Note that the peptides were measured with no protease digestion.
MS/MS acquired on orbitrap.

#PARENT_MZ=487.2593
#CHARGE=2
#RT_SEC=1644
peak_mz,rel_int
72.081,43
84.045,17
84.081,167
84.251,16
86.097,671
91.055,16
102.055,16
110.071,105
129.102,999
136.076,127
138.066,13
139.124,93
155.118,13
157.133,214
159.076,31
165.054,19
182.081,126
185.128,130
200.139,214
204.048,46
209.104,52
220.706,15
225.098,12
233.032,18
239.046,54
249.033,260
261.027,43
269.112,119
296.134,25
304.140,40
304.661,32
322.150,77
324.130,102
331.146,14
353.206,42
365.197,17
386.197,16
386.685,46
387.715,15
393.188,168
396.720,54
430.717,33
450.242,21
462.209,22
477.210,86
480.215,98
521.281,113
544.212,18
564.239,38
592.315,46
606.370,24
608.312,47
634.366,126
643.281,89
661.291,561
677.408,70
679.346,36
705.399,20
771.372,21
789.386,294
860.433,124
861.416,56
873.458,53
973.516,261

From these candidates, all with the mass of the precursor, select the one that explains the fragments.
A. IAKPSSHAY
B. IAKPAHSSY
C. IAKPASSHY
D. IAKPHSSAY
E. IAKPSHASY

E: IAKPSHASY. b and y ions matched in the spectrum: 10 for A, 12 for B, 9 for C, 10 for D and 14 for E.

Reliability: very high, 99%
Peak annotations:
182.08: y1
269.11: y2
477.21: y4
564.24: y5
661.29: y6
331.15: y6(2+)
789.39: y7
860.43: y8
430.72: y8(2+)
185.13: b2
634.37: b6
705.40: b7
353.21: b7(2+)
396.72: b8(2+)
643.28: y6-H2O
322.15: y6-H2O(2+)
771.37: y7-H2O
386.20: y7-H2O(2+)
386.69: y7-NH3(2+)
387.72: b8-H2O(2+)
157.13: a2
606.37: a6
677.41: a7
159.08: AS internal
200.14: AK internal
209.10: HA internal
225.10: SH internal
296.13: SHA internal
393.19: PSHA internal
450.24: KPSH internal
480.22: PSHAS internal
84.08: immonium K-NH3
86.10: immonium L/I
110.07: immonium H
136.08: immonium Y